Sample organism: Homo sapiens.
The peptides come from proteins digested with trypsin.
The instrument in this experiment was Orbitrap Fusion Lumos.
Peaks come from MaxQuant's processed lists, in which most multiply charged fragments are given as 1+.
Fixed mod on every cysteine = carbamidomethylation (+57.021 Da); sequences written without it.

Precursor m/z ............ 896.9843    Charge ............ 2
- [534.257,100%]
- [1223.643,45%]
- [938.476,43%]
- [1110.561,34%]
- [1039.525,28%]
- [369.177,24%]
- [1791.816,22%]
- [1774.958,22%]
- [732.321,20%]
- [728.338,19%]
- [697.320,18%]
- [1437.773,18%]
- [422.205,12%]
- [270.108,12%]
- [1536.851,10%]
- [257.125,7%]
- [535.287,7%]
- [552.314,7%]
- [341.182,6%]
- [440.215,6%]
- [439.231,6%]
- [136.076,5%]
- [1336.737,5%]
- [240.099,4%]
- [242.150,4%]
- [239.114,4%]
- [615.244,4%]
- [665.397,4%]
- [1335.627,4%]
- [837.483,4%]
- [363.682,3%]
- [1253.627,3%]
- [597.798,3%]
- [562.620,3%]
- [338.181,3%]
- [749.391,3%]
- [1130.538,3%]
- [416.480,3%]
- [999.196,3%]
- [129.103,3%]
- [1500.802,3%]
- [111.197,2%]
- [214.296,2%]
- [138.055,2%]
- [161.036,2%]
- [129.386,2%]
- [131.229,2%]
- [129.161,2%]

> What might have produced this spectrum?
QQVTILATPLPEESMK(+8), 99%

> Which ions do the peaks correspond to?
239.114 b2-H2O, 240.099 b2-NH3, 257.125 b2, 338.181 b3-H2O, 439.231 b4-H2O, 440.215 b4-NH3, 552.314 b5-H2O, 665.397 b6-H2O, 728.338 y6, 837.483 b8-H2O, 938.476 y8, 1039.525 y9, 1110.561 y10, 1223.643 y11, 1336.737 y12, 1437.773 y13, 1536.851 y14

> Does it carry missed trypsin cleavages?
No.

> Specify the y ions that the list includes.
y6, y8, y9, y10, y11, y12, y13 and y14.

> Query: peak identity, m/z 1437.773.
Assignment for m/z 1437.773: y13, i.e. the last 13 residues (TILATPLPEESMK), charge 1+.